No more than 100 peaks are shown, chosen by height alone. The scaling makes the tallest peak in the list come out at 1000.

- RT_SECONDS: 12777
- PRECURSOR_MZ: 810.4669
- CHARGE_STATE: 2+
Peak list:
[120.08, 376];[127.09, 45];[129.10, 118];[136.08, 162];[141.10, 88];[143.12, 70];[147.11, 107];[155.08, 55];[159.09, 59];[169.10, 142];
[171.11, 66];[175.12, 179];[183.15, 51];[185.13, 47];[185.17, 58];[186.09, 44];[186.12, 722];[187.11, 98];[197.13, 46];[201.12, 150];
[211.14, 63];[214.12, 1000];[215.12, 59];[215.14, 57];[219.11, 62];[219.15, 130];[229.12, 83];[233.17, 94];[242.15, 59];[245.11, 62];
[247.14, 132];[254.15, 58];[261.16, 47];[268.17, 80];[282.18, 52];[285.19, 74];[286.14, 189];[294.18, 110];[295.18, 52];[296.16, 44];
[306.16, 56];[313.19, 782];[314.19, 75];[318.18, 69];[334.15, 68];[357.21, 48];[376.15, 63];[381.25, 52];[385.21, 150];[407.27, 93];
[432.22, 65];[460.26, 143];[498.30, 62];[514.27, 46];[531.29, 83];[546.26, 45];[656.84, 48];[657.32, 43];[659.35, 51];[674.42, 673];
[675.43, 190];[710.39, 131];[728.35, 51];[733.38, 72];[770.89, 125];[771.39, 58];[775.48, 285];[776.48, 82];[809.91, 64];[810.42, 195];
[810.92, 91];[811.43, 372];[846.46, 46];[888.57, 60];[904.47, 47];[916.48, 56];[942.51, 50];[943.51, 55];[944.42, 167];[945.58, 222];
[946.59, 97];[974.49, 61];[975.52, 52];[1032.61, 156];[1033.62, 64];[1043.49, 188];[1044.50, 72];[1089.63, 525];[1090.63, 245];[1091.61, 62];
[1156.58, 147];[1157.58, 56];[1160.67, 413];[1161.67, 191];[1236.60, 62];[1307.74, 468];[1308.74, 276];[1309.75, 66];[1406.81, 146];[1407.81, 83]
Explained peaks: 147.11: y1 | 294.18: y2 | 407.27: y3 | 674.42: y6 | 775.48: y7 | 945.58: y9 | 1032.61: y10 | 1089.63: y11 | 1160.67: y12 | 1307.74: y13 | 1406.81: y14 | 214.12: b2 | 313.19: b3 | 460.26: b4 | 531.29: b5 | 129.10: y1-18 | 295.18: b3-18 | 296.16: b3-17 | 514.27: b5-17 | 186.12: a2 | 285.19: a3 | 127.09: internal PG-28 | 143.12: internal GI-28 | 155.08: internal PG | 171.11: internal GI | 197.13: internal IT-18 | 215.14: internal IT | 219.11: internal FA | 219.15: internal VF-28 | 233.17: internal LF-28 | 247.14: internal VF | 261.16: internal LF | 268.17: internal PGL | 318.18: internal VFA | 381.25: internal PGLL | 120.08: imm. F | 215.12: b2 iso1 | 314.19: b3 iso1 | 675.43: y6 iso1 | 776.48: y7 iso1 | 946.59: y9 iso1 | 1033.62: y10 iso1 | 1090.63: y11 iso1 | 1161.67: y12 iso1 | 1308.74: y13 iso1 | 1407.81: y14 iso1
Best candidate: NVVFAGSGITPGLLFK (secure)
Mods: none; Molecular formula: C77H122N18O20; Theoretical neutral mass: 1618.9083 Da; Precursor error: +6.8 ppm; Intensity explained: 65%; Measured neutral mass: 1618.919 Da; Specificity: one end was not made by the enzyme; Order taken from the database: N1-V2, G8-I9, P11-L13

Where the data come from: Protein cleavage by trypsin. Acquisition details: instrument Q Exactive, fragmentation HCD.